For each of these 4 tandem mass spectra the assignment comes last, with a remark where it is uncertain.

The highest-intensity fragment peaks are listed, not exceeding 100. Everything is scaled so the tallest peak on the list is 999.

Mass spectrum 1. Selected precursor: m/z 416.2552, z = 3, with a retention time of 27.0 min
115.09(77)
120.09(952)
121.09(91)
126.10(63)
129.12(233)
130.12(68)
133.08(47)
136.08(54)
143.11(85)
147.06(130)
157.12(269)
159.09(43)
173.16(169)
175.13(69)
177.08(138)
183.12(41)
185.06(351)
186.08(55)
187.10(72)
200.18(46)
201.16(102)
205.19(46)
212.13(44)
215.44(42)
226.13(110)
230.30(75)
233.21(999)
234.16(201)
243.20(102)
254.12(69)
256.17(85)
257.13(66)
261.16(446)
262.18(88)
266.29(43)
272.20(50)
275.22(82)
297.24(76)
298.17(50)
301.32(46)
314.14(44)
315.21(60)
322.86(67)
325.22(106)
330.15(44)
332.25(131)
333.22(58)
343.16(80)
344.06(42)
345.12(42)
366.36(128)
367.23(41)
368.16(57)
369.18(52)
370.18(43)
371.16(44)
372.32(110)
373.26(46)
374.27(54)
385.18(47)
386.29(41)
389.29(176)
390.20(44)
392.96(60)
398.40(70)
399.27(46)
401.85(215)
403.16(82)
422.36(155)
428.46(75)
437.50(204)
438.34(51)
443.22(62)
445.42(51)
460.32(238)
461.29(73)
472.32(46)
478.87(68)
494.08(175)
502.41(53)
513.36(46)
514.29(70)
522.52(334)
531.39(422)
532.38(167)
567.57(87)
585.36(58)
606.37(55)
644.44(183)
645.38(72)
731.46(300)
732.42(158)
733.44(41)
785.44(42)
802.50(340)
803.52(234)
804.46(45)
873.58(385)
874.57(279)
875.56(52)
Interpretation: IFLAASLAANKK, probability 0.99
Ions assigned: 147.06: y1, 275.22: y2, 389.29: y3, 460.32: y4, 531.39: y5, 644.44: y6, 731.46: y7, 366.36: y7^2+, 802.50: y8, 401.85: y8^2+, 873.58: y9, 437.50: y9^2+, 494.08: y10^2+, 567.57: y11^2+, 261.16: b2, 374.27: b3, 129.12: y1-H2O, 513.36: y5-H2O, 514.29: y5-NH3, 243.20: b2-H2O, 233.21: a2, 120.09: F immonium, 390.20: y3 isotope, 461.29: y4 isotope, 532.38: y5 isotope, 645.38: y6 isotope, 732.42: y7 isotope, 874.57: y9 isotope

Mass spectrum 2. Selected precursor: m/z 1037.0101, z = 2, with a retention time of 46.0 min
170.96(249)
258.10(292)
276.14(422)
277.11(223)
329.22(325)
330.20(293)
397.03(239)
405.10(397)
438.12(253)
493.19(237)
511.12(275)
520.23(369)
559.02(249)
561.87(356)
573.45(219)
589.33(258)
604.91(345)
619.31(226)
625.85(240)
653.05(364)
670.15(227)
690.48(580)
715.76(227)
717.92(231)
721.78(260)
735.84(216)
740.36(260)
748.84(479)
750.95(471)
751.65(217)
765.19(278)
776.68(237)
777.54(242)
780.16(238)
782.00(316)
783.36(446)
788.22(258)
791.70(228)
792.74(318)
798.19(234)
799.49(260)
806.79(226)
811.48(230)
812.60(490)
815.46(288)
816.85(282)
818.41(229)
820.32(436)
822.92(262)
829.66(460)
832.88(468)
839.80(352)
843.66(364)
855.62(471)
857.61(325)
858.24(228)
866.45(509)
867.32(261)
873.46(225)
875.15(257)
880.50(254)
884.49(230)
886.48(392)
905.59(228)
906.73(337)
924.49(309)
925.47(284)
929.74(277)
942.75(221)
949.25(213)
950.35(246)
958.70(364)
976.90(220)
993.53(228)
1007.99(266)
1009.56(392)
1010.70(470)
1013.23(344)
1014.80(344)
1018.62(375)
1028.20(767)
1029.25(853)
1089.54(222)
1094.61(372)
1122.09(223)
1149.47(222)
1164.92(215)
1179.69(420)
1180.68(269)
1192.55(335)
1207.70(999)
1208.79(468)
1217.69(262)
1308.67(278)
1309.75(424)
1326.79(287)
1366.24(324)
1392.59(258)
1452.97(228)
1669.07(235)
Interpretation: RYAEVASFIGITGSTDEEK, probability 0.99
Ions assigned: 276.14: y2, 405.10: y3, 866.45: y8, 1149.47: y11, 619.31: b5, 690.48: b6, 924.49: b8, 1094.61: b10, 1207.70: b11, 1308.67: b12, 520.23: y4 or b4, 1028.20: p-H2O^2+, 867.32: y8 isotope, 1208.79: b11 isotope

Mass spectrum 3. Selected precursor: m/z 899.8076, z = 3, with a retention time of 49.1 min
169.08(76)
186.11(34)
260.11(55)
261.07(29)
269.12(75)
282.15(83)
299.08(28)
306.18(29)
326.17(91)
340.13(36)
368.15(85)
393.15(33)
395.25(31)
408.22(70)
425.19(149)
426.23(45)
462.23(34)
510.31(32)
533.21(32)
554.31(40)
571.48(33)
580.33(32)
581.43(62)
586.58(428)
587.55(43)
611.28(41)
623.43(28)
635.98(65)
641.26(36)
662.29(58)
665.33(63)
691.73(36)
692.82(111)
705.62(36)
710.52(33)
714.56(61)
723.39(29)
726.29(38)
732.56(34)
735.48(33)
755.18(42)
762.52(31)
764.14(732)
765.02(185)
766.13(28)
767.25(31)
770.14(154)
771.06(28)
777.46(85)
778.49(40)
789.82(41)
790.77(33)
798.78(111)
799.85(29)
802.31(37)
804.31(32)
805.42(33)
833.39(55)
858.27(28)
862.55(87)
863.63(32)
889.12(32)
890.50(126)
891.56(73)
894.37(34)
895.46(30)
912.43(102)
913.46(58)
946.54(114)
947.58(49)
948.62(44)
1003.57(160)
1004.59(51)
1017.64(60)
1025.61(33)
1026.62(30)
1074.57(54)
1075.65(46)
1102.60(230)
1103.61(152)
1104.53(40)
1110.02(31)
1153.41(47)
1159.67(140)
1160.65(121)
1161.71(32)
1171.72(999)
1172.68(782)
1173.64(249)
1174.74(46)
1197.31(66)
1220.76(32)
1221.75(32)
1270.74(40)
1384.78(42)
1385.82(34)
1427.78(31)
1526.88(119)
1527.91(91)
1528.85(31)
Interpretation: AAYSSGKPAIGVGPGNVPAIIDESADIK, probability 0.99
Ions assigned: 662.29: y6, 777.46: y7, 890.50: y8, 1074.57: y10, 1171.72: y11, 586.58: y11^2+, 1270.74: y12, 1384.78: y13, 692.82: y13^2+, 770.14: y15^2+, 798.78: y16^2+, 306.18: b3, 393.15: b4, 665.33: b7, 762.52: b8, 833.39: b9, 946.54: b10, 1102.60: b12, 1159.67: b13, 580.33: b13^2+, 1427.78: b16, 714.56: b16^2+, 1526.88: b17, 764.14: b17^2+, 462.23: b5-H2O, 1003.57: y9 or b11, 778.49: y7 isotope, 891.56: y8 isotope, 947.58: b10 isotope, 1075.65: y10 isotope, 1103.61: b12 isotope, 1160.65: b13 isotope, 1172.68: y11 isotope, 1385.82: y13 isotope, 1527.91: b17 isotope

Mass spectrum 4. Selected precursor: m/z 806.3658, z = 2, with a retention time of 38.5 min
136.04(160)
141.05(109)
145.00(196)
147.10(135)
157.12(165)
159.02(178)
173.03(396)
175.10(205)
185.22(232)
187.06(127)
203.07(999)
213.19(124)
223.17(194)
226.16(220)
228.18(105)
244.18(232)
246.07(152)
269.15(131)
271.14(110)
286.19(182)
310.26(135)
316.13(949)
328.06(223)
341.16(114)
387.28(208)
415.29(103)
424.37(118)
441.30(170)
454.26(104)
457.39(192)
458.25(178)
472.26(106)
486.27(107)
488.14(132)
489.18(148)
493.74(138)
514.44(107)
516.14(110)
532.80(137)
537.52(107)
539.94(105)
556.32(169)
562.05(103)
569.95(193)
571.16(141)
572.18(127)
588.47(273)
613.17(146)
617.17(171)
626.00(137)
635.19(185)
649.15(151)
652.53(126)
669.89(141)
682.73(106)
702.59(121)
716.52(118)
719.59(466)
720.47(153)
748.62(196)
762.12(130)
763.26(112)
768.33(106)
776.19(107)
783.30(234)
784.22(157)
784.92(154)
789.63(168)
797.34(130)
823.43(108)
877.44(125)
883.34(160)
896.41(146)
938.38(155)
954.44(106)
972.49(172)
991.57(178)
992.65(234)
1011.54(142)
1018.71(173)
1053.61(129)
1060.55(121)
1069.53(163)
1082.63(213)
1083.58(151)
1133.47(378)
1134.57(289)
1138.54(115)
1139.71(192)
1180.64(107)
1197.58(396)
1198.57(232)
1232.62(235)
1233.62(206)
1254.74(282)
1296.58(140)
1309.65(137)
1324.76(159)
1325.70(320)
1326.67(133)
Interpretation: MAIVDADLM[Oxidation]M[Oxidation]NMPK, probability 0.65; MAIVDADLMM[Oxidation]NM[Oxidation]PK, probability 0.30
The site of the modification is ambiguous.
Ions assigned, taking the likeliest candidate: 147.10: y1, 244.18: y2, 489.18: y4, 783.30: y6, 896.41: y7, 1011.54: y8, 1197.58: y10, 1296.58: y11, 203.07: b2, 316.13: b3, 415.29: b4, 226.16: y2-H2O, 472.26: y4-NH3, 175.10: a2, 387.28: a4, 797.34: p-H2O^2+, 1198.57: y10 isotope

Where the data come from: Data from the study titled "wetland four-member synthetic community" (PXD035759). Proteins were digested with trypsin. The fragmentation method was HCD, and the measurements were made on LTQ Orbitrap Elite. Fragments were measured at unit resolution, so match them within 0.5 m/z.